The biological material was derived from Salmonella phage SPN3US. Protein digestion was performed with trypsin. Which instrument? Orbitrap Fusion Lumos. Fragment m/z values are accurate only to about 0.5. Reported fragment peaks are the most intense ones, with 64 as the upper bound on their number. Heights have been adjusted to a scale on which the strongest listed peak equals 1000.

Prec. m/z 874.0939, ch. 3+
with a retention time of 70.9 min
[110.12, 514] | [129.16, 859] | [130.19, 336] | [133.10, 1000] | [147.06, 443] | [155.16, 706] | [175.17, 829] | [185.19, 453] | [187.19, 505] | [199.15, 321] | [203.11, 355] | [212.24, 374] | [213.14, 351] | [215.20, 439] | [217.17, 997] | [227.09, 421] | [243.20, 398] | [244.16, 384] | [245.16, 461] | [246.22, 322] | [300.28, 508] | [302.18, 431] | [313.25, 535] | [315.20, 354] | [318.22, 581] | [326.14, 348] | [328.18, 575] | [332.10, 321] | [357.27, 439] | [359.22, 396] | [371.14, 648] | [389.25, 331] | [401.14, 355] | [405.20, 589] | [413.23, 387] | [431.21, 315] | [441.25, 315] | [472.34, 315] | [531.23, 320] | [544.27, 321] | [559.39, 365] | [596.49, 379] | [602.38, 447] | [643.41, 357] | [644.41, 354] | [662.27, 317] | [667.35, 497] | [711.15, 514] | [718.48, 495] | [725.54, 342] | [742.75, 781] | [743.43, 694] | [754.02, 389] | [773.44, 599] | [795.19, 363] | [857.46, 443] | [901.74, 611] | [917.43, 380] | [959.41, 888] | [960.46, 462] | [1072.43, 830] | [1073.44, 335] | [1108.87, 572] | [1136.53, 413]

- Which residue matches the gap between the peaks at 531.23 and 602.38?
  Between the peaks lies a gap of 71.15, matching alanine (A), for which the residue mass is 71.04.

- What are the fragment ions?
  y1 +R: 175.17
y5: 531.23
y6 +A: 602.38
y11: 959.41
y18++: 901.74
y22++: 1108.87
b2 +ML: 245.16
b3 +C[+57.0215]: 405.20
b12++: 718.48
b17++: 917.43
a2: 217.17
immonium H: 110.12
y11 13C: 960.46

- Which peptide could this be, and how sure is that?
    MLC[+57.0215]PGFIDQHVHLIGGGGEAGPTTR, probability 99%

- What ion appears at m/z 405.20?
  mz=405.20; ion=b3; description=the first 3 residues (MLC), charge 1+

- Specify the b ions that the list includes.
  b2, b3, b12 and b17.

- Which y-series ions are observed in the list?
  y1, y5, y6, y11, y18 and y22.